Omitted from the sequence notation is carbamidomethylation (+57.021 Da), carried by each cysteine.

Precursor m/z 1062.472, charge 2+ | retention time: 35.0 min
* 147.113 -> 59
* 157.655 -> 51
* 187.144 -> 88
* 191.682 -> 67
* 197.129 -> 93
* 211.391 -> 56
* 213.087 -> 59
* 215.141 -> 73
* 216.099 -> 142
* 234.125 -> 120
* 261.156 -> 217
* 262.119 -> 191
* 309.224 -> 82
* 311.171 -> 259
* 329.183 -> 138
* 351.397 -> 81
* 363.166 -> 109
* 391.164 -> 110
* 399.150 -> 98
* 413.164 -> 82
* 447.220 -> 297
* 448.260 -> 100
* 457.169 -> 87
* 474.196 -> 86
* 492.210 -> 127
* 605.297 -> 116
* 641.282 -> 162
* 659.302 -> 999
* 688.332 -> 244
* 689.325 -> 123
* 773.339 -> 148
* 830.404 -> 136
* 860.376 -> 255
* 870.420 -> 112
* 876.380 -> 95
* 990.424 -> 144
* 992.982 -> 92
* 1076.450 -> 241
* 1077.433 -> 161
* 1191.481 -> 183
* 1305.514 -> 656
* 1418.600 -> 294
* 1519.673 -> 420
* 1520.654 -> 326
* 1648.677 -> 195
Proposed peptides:
1. LTNFETINDSESNPDGENK [very high]
Modified residues: none
Elemental formula: C87H134N24O38
Calculated mass: 2122.9291 Da
Observed mass: 2122.929 Da
Stretches of unproven order: L1-T2, S10-E11, P14-D15, G16-E17
Labelled peaks: y1 = 147.11 | a2 = 187.14 | b2-H2O = 197.13 | internal PD = 213.09 | b2 = 215.14 | internal TN = 216.10 | internal NF-CO = 234.13 | y2 = 261.16 | internal NF = 262.12 | b3-H2O = 311.17 | b3 = 329.18 | internal TNF = 363.17 | internal NFE = 391.16 | internal PDGE = 399.15 | y4 = 447.22 | internal TNFE = 492.21 | b5 = 605.30 | y6-H2O = 641.28 | y6 = 659.30 | b6-H2O = 688.33 | b6-NH3 = 689.33 | y7 = 773.34 | y8 = 860.38 | y10 = 1076.45 | y11 = 1191.48 | y12 = 1305.51 | y13 = 1418.60 | y14 = 1519.67 | y15 = 1648.68

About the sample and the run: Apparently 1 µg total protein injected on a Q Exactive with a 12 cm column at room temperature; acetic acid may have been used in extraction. Peptides were produced with trypsin as the protease. Tandem mass spectra were obtained by HCD.